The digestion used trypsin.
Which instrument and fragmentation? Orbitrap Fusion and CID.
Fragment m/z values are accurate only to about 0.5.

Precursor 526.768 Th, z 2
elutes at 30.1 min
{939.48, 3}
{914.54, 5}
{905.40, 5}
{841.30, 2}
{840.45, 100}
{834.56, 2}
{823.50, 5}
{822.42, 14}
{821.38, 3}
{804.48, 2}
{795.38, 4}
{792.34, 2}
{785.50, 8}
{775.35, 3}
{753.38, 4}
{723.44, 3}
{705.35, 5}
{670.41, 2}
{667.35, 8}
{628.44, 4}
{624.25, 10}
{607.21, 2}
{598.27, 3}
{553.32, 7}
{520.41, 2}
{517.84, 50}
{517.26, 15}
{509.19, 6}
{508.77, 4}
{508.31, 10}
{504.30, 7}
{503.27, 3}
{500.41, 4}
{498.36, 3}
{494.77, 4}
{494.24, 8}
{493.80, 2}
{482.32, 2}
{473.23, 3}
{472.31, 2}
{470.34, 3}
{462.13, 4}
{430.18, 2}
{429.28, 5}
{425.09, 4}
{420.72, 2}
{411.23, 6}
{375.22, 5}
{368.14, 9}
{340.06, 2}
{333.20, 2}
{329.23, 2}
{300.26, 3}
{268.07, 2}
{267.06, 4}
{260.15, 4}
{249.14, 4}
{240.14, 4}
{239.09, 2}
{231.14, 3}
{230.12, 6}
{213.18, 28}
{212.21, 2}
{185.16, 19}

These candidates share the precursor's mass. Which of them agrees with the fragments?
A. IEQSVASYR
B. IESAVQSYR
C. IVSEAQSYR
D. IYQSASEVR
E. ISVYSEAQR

Final answer: C, IVSEAQSYR. Matched ions (b and y): 4 for A, 7 for B, 13 for C, 2 for D and 5 for E.

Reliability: very strong
What each peak is: y4 553.32; y5 624.25; y6 753.38; y7 840.45; y8 939.48; b2 213.18; b3 300.26; b4 429.28; b5 500.41; b6 628.44; y6-H2O 2+ 368.14; y7-H2O 822.42; b4-H2O 411.23; b5-H2O 482.32; a2 185.16; a5 472.31; parent-H2O 2+ 517.84; y7-H2O M+1 823.50; y7 M+1 841.30